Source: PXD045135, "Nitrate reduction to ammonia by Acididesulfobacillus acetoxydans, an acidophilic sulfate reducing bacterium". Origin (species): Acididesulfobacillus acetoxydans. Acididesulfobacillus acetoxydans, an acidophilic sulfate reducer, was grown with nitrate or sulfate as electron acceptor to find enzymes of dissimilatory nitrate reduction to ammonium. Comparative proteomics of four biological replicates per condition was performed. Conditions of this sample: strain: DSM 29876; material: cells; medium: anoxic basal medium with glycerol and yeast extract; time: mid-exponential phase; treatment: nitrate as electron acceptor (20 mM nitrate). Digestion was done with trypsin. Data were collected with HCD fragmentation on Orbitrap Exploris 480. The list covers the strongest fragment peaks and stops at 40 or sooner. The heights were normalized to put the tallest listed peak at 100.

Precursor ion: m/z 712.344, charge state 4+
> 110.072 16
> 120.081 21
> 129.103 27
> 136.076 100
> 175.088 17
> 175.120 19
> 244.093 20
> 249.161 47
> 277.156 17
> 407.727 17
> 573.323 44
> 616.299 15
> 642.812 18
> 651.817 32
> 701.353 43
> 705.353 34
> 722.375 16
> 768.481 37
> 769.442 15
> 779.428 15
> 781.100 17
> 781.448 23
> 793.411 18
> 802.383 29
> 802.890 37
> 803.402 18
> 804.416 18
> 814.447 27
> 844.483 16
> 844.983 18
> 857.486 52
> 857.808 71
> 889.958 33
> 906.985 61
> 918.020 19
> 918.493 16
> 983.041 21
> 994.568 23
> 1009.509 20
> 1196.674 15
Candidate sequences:
1. AGGRIPENPHDSAVW(+15.99)YADTAAEFEVK [possible]
Fragment ions: 110.072 imm(H) | 120.081 imm(F) | 129.103 y1-H2O | 136.076 imm(Y) | 616.299 b12^2+ | 642.812 b13-H2O^2+ | 651.817 b13^2+ | 701.353 b14^2+ | 705.353 y6-NH3 | 722.375 y6 | 793.411 y7 | 802.383 b15^2+ | 802.890 b15^2+ iso1